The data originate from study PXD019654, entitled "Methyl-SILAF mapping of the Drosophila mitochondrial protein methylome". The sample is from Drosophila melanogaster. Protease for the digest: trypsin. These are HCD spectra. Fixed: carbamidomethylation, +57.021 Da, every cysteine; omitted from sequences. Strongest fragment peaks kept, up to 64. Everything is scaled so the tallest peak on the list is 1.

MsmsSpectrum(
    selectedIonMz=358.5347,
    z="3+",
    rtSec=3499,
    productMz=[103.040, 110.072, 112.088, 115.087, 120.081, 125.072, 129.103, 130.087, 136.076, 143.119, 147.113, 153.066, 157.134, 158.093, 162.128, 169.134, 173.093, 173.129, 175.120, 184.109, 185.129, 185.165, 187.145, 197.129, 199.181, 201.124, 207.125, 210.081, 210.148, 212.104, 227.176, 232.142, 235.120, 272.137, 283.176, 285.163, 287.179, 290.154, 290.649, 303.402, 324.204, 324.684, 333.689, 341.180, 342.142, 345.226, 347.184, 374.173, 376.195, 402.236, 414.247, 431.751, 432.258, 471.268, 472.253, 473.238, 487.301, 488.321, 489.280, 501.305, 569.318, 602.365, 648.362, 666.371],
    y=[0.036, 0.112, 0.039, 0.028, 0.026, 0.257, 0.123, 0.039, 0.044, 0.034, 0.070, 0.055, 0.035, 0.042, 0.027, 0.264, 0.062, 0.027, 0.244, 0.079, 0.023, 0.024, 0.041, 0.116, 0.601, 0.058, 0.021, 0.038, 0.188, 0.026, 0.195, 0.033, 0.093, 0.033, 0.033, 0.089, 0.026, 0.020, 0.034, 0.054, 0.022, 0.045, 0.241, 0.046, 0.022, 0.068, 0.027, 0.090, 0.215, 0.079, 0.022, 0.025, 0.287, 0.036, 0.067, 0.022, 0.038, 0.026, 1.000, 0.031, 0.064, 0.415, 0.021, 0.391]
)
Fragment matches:
ion	m/z
imm. H	110.072
imm. R-NH3	112.088
y1-NH3	158.093
y1	175.120
a2	184.109
b2	212.104
y2	232.142
y5^2+	285.163
y6-H2O^2+	324.684
y6^2+	333.689
y3	345.226
y4-H2O	414.247
y8^2+	431.751
y4	432.258
y9-H2O^2+	471.268
y5	569.318
y6-H2O	648.362
y6	666.371
First choice: NPPVPHSLGR
Confidence: 0.99
Other possibilities: n/a
Modifications: none
Formula: C47H76N16O13
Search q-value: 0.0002
Precursor neutral mass: 1072.582 Da
Residues whose order the peaks leave open: N1-P2, P3-V4